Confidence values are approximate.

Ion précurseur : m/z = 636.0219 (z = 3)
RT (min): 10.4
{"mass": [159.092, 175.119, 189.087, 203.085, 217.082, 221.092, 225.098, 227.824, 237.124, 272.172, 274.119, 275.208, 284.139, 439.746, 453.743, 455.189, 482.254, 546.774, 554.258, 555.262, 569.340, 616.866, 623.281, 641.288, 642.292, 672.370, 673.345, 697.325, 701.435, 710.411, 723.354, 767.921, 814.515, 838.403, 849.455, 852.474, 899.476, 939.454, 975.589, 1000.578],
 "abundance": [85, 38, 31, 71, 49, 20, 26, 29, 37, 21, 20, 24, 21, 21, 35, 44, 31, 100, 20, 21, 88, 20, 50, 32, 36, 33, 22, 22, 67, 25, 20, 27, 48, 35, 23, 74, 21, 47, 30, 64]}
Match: DTSLRVPHGEIGTVIGVR [90%]
PTMs: none
Formula: C82H140N26O26
Mass error: +0.3 ppm
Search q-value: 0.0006
Marked peaks: 175.119 (y1); 701.435 (y7); 814.515 (y8); 1000.578 (y10); 217.082 (b2); 672.370 (b6); 453.743 (b8++); 482.254 (b9++); 546.774 (b10++); 673.345 (b13-H2O++); 189.087 (a2)

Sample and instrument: The sample: material: bacterial colonies isolated from retail chicken meat; medium: selective agar, microaerobic, 37 °C; extract: whole-cell lysate, in-gel trypsin digest. The sample was digested using trypsin. What were the spectra measured on? Orbitrap Exploris 240.